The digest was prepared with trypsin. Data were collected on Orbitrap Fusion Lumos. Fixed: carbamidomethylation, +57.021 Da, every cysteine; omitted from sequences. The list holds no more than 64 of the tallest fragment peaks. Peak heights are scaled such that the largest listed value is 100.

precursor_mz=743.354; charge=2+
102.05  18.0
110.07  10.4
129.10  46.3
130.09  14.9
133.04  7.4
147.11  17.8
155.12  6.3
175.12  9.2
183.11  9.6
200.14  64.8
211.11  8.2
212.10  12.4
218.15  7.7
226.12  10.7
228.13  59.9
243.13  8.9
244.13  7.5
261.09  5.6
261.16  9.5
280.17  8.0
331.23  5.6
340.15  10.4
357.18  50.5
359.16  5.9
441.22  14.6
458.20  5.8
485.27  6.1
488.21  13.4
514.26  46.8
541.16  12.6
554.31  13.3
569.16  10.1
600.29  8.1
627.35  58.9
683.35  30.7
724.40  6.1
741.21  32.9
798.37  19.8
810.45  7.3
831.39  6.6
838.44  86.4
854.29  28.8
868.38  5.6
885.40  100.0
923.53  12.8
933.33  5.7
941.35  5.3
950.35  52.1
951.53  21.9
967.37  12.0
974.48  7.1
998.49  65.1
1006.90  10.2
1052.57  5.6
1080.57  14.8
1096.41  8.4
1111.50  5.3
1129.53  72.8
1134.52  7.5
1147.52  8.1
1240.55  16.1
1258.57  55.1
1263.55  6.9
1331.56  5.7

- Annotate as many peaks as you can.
  175.12 = y1 +R | 441.22 = y3 +HE | 554.31 = y4 +I | 683.35 = y5 +E | 798.37 = y6 +D | 885.40 = y7 +S | 998.49 = y8 +I | 1129.53 = y9 +M | 1258.57 = y10 +E | 228.13 = b2 +NL | 357.18 = b3 +E | 488.21 = b4 +M | 868.38 = y7-17 | 1240.55 = y10-18 | 211.11 = b2-17 | 340.15 = b3-17 | 200.14 = a2 | 243.13 = int(LE) | 261.09 = int(EM) | 102.05 = imm. E | 110.07 = imm. H

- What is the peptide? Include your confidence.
  NLEMISDEIHER (99%)

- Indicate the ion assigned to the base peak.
  m/z 885.40 = y7; the last 7 residues (SDEIHER), charge 1+.

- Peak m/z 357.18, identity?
  The m/z 357.18 peak is b3, meaning the first 3 residues (NLE), charge 1+.

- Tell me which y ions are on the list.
  y1, y3, y4, y5, y6, y7, y8, y9 and y10.